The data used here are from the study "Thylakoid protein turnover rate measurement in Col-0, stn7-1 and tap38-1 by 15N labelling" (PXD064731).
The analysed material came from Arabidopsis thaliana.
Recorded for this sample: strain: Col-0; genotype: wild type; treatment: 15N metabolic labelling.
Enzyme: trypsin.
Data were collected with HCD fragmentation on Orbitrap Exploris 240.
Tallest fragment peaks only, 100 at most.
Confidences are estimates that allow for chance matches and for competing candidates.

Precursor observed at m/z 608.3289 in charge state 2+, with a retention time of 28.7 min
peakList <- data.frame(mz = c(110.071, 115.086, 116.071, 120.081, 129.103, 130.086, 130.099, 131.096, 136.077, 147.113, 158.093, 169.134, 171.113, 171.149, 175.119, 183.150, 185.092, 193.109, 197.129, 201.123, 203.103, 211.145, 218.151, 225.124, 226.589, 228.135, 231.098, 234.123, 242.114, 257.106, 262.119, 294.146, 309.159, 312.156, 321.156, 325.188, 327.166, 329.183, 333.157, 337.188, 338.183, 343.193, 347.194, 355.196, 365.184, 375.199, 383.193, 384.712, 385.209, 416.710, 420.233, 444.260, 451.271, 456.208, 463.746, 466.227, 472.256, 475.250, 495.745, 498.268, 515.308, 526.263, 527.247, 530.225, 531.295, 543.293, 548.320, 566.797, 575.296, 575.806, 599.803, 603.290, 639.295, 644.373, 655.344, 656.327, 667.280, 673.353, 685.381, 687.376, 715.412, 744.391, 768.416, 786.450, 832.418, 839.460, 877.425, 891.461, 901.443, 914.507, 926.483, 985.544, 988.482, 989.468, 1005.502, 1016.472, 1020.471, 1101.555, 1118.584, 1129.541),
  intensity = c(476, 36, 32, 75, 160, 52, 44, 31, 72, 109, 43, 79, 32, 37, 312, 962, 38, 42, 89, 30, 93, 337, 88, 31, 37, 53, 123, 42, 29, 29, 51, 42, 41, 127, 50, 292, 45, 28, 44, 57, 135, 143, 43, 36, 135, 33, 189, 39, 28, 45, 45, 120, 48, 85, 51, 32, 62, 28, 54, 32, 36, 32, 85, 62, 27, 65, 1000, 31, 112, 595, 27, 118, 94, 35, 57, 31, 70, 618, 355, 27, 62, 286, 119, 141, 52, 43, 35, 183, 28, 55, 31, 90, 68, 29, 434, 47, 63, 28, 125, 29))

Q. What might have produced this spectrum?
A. PLNFAPTQEAK (prob. 0.99)

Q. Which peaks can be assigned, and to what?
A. 120.081 (immonium F); 129.103 (y1-H2O); 130.086 (y1-NH3); 147.113 (y1); 183.150 (a2); 201.123 (y2-NH3); 211.145 (b2); 218.151 (y2); 309.159 (internal PTQ-H2O); 325.188 (b3); 327.166 (internal PTQ); 329.183 (y3-H2O); 333.157 (internal NFA); 347.194 (y3); 444.260 (a4); 456.208 (internal PTQE); 472.256 (b4); 475.250 (y4); 526.263 (b5-NH3); 527.247 (internal PTQEA); 543.293 (b5); 655.344 (y6-H2O); 656.327 (y6-NH3); 673.353 (y6); 744.391 (y7); 891.461 (y8); 988.482 (y9-NH3); 1005.502 (y9); 1101.555 (y10-NH3); 1118.584 (y10)

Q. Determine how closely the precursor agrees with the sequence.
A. Expected m/z 608.3220; deviation +11.3 ppm.

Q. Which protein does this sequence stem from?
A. Chlorophyll a-b binding protein 4, chloroplastic (LHCA4, P27521), residues 192 to 202; number of other genes with the same peptide: 1.

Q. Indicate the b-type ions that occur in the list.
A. b2, b3, b4 and b5.

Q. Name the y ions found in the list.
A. y1, y2, y3, y4, y6, y7, y8, y9 and y10.